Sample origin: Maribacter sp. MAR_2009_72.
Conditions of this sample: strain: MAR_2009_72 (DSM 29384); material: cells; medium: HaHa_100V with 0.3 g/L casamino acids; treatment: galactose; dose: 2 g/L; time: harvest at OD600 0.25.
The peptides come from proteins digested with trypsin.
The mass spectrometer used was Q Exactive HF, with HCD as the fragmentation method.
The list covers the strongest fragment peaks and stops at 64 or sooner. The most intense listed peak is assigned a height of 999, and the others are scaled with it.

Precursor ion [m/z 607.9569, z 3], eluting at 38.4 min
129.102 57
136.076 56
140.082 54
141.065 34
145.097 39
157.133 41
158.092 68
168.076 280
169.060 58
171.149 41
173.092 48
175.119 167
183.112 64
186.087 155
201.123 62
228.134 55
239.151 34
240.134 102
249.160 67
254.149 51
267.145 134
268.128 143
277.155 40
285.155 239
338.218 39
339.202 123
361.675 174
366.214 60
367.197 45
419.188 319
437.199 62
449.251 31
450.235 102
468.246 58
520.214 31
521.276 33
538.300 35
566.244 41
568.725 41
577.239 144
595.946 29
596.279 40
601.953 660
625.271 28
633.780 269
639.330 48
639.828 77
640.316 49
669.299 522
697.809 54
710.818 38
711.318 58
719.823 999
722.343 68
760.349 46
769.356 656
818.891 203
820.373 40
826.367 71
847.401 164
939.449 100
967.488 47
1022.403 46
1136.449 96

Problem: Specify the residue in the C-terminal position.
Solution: The residue is arginine (R).

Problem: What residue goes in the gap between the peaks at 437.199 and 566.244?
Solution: The step is 129.045; glutamate (E) has residue mass 129.043 and matches it.

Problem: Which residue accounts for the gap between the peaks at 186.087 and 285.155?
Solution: They sit 99.068 apart, and that matches valine (V) (residue mass 99.068).

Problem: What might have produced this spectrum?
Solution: QGVVTAINSDDREMMR - very high, 99%

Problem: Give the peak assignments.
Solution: 175.119: y1, 437.199: y3, 566.244: y4, 722.343: y5, 361.675: y5 2+, 419.188: y6 2+, 520.214: y8 2+, 577.239: y9 2+, 633.780: y10 2+, 669.299: y11 2+, 719.823: y12 2+, 769.356: y13 2+, 818.891: y14 2+, 847.401: y15 2+, 186.087: b2, 285.155: b3, 1022.403: y8-NH3, 1136.449: y9-NH3, 568.725: y9-NH3 2+, 625.271: y10-NH3 2+, 710.818: y12-H2O 2+, 760.349: y13-H2O 2+, 168.076: b2-H2O, 169.060: b2-NH3, 267.145: b3-H2O, 268.128: b3-NH3, 366.214: b4-H2O, 367.197: b4-NH3, 468.246: b5-NH3, 538.300: b6-H2O, 967.488: b10-H2O, 158.092: a2, 601.953: precursor-H2O 3+, 145.097: int(TA-CO), 173.092: int(TA), 183.112: int(VT-H2O), 201.123: int(VT), 228.134: int(IN), 711.318: y12-H2O 2+ 13C